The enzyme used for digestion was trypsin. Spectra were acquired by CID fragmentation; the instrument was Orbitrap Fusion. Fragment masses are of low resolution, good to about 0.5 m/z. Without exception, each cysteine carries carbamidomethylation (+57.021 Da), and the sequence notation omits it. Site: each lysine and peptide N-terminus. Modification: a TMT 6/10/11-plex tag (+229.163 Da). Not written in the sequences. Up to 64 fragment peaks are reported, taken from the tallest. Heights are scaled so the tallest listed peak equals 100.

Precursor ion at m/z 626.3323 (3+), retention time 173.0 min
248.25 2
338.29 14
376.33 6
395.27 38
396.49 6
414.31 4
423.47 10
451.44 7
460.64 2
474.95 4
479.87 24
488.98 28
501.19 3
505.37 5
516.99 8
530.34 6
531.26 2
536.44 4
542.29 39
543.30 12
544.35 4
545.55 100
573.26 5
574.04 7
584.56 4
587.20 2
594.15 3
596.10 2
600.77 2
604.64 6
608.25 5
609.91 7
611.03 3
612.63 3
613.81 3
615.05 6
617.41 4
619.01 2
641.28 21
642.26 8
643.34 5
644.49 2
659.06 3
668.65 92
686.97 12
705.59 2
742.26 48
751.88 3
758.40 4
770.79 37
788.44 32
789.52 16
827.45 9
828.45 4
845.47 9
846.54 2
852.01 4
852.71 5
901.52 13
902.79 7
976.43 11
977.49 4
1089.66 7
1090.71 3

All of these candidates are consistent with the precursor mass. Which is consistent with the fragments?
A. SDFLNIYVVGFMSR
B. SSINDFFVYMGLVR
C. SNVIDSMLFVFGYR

C. Matching the b and y ions to the spectrum gives 2 for A, 1 for B and 15 for C.

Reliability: very high, 99%
Peak labels: 545.55 b8²⁺ | 668.65 b10²⁺ | 742.26 b11²⁺ | 542.29 y4 | 395.27 y3 | 770.79 b12²⁺ | 788.44 y6 | 488.98 b7²⁺ | 479.87 b7-H2O²⁺ | 641.28 y5 | 789.52 y6 iso1 | 338.29 y2 | 901.52 y7 | 543.30 y4 iso1 | 976.43 b7 | 423.47 b6²⁺ | 845.47 b6 | 827.45 b6-H2O | 642.26 y5 iso1 | 516.99 y8²⁺ | 1089.66 b8 | 451.44 y7²⁺ | 530.34 b3 | 852.01 b13²⁺ | 977.49 b7 iso1 | 758.40 b5 | 1090.71 b8 iso1 | 846.54 b6 iso1 | 531.26 b3 iso1